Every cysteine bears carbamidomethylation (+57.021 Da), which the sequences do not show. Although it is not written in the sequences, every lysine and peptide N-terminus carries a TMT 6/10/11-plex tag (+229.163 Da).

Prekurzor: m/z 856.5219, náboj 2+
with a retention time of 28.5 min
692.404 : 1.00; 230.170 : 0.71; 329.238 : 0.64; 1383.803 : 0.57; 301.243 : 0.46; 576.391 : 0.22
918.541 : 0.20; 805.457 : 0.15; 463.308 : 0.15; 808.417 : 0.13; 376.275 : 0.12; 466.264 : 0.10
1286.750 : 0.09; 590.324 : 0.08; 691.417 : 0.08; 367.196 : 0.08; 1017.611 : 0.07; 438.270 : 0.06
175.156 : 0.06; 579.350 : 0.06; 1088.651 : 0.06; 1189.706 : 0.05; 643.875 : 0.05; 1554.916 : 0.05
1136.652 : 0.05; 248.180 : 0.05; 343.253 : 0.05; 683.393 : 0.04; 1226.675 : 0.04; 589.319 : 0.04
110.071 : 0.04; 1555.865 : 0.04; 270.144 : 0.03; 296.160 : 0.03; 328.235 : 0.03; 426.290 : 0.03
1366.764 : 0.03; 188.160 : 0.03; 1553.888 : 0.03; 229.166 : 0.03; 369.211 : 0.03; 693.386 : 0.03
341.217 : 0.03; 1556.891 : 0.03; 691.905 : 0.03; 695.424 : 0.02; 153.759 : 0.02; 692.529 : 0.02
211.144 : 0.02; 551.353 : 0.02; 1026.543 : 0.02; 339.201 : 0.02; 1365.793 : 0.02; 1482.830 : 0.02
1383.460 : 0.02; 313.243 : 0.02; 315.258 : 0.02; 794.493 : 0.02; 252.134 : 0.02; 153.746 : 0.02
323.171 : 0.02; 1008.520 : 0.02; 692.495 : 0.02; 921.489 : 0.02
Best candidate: VPPTAVLNDISK
Posterior probability: 0.99
Modified residues: only the fixed ones
Molecular formula: C72[13C]8H136N16[15N]2O22
Theoretical neutral mass: 1711.0286 Da
Mass error: +0.4 ppm
Cleavages seen: 11 of 11
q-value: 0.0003
Source protein: Flavin containing dimethylaniline monoxygenase 4 (PRRC2C, A0A8V0YP40)
Neutral mass: 1711.029 Da
Order not shown by the fragments: none
Assignments:
| m/z | ion |
|---|---|
| 230.170 | cleaved tag |
| 252.134 | int PTA-H2O |
| 270.144 | int PTA |
| 296.160 | int PPT |
| 301.243 | a1 |
| 329.238 | b1 |
| 367.196 | int PPTA |
| 369.211 | int PTAV |
| 376.275 | y1 |
| 426.290 | b2 |
| 463.308 | y2 |
| 466.264 | int PPTAV |
| 576.391 | y3 |
| 579.350 | int PPTAVL |
| 643.875 | y10^2+ |
| 683.393 | y11-H2O^2+ |
| 691.417 | y4 |
| 692.404 | y11^2+ |
| 695.424 | b5 |
| 794.493 | b6 |
| 805.457 | y5 |
| 918.541 | y6 |
| 1017.611 | y7 |
| 1088.651 | y8 |
| 1136.652 | b9 |
| 1189.706 | y9 |
| 1286.750 | y10 |
| 1365.793 | y11-H2O |
| 1366.764 | y11-NH3 |
| 1383.803 | y11 |

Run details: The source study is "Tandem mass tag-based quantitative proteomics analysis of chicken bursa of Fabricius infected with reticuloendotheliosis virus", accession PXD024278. The sample was prepared from Gallus gallus. Sample conditions: strain: specific-pathogen-free chicken; material: bursa of Fabricius; fraction: 8. Protease: trypsin. Peptides were fragmented with HCD and the spectra were recorded on Q Exactive Plus.